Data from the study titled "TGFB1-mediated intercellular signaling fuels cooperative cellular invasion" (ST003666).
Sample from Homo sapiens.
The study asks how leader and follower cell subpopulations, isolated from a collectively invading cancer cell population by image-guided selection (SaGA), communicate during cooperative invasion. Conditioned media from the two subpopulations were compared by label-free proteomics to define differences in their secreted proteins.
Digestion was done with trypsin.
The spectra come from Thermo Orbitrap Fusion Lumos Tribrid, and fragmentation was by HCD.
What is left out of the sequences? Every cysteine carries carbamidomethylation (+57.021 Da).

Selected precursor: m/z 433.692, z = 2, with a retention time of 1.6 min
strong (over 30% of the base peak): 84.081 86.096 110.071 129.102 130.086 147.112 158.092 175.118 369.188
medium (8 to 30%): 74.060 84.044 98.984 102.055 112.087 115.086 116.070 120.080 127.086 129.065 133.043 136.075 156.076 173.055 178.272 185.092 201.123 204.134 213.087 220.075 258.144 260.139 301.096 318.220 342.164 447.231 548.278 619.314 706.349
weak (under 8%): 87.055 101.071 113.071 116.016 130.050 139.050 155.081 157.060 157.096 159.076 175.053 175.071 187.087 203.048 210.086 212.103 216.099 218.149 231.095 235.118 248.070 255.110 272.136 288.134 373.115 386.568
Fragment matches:
y1 175.12
y1-NH3 158.09
a1 133.04
y5 548.28
y4 447.23
y6 619.31
a2 220.08
imm R-NH3 112.09
imm T 74.06
y7 706.35
b3-H2O 301.10
b2 248.07
imm N 87.06
y2-NH3 272.14
Possible peptides:
  CSATGTNR: 0.99
Modified residues: only the fixed ones
Molecular formula: C31H55N13O14S
Calculated mass: 865.3712 Da
Share of listed intensity explained: 26%
Backbone bonds with an ion: 5 of 7
Source protein: Protease 1 (P15636)
Residues: 421-428
Species: Achromobacter lyticus
Observed mass: 865.369 Da
Termini: one end was not made by the enzyme
Order not shown by the fragments: G5-N7